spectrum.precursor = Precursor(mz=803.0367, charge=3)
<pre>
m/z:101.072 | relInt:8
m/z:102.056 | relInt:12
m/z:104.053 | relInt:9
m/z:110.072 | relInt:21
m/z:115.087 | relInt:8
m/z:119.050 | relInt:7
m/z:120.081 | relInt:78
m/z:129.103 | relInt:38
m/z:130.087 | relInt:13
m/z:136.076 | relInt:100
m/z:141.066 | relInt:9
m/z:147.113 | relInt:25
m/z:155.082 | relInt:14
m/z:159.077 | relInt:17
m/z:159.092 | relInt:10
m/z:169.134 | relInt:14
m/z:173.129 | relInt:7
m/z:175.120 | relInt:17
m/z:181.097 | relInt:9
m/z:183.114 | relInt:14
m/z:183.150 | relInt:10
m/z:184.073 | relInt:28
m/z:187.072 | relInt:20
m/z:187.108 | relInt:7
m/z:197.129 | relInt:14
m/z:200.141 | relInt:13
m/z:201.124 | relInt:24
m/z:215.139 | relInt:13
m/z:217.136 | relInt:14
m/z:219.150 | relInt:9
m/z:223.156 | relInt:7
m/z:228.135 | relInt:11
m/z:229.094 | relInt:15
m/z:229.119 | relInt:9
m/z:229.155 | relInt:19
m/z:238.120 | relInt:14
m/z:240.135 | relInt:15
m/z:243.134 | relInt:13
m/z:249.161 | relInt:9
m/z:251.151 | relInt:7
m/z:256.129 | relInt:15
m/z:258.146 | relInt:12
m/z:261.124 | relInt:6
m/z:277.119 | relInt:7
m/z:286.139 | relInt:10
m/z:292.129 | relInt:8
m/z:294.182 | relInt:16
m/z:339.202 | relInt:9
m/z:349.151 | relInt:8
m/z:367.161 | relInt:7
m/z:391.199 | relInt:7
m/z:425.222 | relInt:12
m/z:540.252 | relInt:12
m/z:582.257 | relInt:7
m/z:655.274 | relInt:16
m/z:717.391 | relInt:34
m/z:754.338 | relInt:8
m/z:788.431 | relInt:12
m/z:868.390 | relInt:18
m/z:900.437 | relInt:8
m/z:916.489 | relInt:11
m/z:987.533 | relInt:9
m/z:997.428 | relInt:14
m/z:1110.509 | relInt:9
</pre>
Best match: GEVSTLEPGTYYLENVDDMFK
Match probability: 99%
Mods: none; Monoisotopic mass: 2406.0937 Da; Precursor error: -2.3 ppm; Intensity explained: 48%; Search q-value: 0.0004; Source protein: Hydroxymethylglutaryl-CoA synthase (NCU03922, Q1K5Z3); Position in protein: 427-447; Protein's organism: Neurospora crassa; Observed mass: 2406.088 Da
Assigned peaks:
<pre>
m/z:101.072 | relInt:8 | annotation:?
m/z:102.056 | relInt:12 | annotation:imm. E
m/z:104.053 | relInt:9 | annotation:imm. M
m/z:110.072 | relInt:21 | annotation:?
m/z:115.087 | relInt:8 | annotation:?
m/z:119.050 | relInt:7 | annotation:?
m/z:120.081 | relInt:78 | annotation:imm. F
m/z:129.103 | relInt:38 | annotation:y1-H2O+
m/z:130.087 | relInt:13 | annotation:y1-NH3+
m/z:136.076 | relInt:100 | annotation:imm. Y
m/z:141.066 | relInt:9 | annotation:?
m/z:147.113 | relInt:25 | annotation:y1+
m/z:155.082 | relInt:14 | annotation:?
m/z:159.077 | relInt:17 | annotation:a2+
m/z:159.092 | relInt:10 | annotation:?
m/z:169.134 | relInt:14 | annotation:?
m/z:173.129 | relInt:7 | annotation:?
m/z:175.120 | relInt:17 | annotation:?
m/z:181.097 | relInt:9 | annotation:?
m/z:183.114 | relInt:14 | annotation:?
m/z:183.150 | relInt:10 | annotation:?
m/z:184.073 | relInt:28 | annotation:?
m/z:187.072 | relInt:20 | annotation:b2+
m/z:187.108 | relInt:7 | annotation:?
m/z:197.129 | relInt:14 | annotation:?
m/z:200.141 | relInt:13 | annotation:?
m/z:201.124 | relInt:24 | annotation:?
m/z:215.139 | relInt:13 | annotation:?
m/z:217.136 | relInt:14 | annotation:?
m/z:219.150 | relInt:9 | annotation:?
m/z:223.156 | relInt:7 | annotation:?
m/z:228.135 | relInt:11 | annotation:?
m/z:229.094 | relInt:15 | annotation:?
m/z:229.119 | relInt:9 | annotation:?
m/z:229.155 | relInt:19 | annotation:?
m/z:238.120 | relInt:14 | annotation:PGT-H2O internal
m/z:240.135 | relInt:15 | annotation:?
m/z:243.134 | relInt:13 | annotation:?
m/z:249.161 | relInt:9 | annotation:?
m/z:251.151 | relInt:7 | annotation:?
m/z:256.129 | relInt:15 | annotation:PGT internal
m/z:258.146 | relInt:12 | annotation:a3+
m/z:261.124 | relInt:6 | annotation:?
m/z:277.119 | relInt:7 | annotation:?
m/z:286.139 | relInt:10 | annotation:b3+
m/z:292.129 | relInt:8 | annotation:?
m/z:294.182 | relInt:16 | annotation:y2+
m/z:339.202 | relInt:9 | annotation:?
m/z:349.151 | relInt:8 | annotation:?
m/z:367.161 | relInt:7 | annotation:?
m/z:391.199 | relInt:7 | annotation:?
m/z:425.222 | relInt:12 | annotation:y3+
m/z:540.252 | relInt:12 | annotation:y4+
m/z:582.257 | relInt:7 | annotation:PGTYY internal
m/z:655.274 | relInt:16 | annotation:y5+
m/z:717.391 | relInt:34 | annotation:?
m/z:754.338 | relInt:8 | annotation:y6+
m/z:788.431 | relInt:12 | annotation:?
m/z:868.390 | relInt:18 | annotation:y7+
m/z:900.437 | relInt:8 | annotation:?
m/z:916.489 | relInt:11 | annotation:?
m/z:987.533 | relInt:9 | annotation:?
m/z:997.428 | relInt:14 | annotation:y8+
m/z:1110.509 | relInt:9 | annotation:y9+
</pre>

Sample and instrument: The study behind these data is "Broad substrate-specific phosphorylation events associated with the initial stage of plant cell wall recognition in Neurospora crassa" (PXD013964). The sample was taken from Neurospora crassa. Conditions of this sample: strain: FGSC 2489; genotype: wild type; medium: Vogel's salts, pre-grown on 2% sucrose; treatment: cellobiose; dose: 0.5%; time: 2 minute. Peptides were generated by digestion with trypsin. Recorded on Q Exactive.